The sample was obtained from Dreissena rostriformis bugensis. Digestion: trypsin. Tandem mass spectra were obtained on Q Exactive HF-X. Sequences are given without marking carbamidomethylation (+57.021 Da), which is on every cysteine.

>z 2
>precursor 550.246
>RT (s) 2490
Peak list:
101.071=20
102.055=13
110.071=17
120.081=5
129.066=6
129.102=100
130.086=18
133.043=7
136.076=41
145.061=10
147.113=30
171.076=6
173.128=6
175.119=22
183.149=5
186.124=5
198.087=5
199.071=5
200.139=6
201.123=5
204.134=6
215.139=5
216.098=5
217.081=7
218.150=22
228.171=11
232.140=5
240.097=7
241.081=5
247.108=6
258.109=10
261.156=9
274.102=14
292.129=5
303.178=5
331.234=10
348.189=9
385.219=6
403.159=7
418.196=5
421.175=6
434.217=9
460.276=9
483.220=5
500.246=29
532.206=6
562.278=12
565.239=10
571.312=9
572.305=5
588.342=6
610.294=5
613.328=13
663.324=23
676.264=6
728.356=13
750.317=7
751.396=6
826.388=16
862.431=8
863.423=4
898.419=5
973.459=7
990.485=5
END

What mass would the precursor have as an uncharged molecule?
Evaluating 2 × (m/z − 1.00728) gives 1098.477 Da.

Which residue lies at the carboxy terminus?
Arginine, written R.

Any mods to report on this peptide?
None to report.

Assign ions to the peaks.
175.119,y1
232.140,y2
303.178,y3
434.217,y4
562.278,y5
663.324,y6
826.388,y7
145.061,b2
274.102,b3
101.071,Imm-Q
102.055,Imm-E
136.076,Imm-Y

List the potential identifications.
SGEYTQMAGR (confident, 99%)

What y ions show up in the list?
y1, y2, y3, y4, y5, y6 and y7.

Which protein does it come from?
Helicase SKI2W (DPMN_150520, A0A9D4FDG6, Dreissena polymorpha), residues 680 to 689.

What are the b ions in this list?
b2 and b3.

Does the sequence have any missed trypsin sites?
No missed cleavages.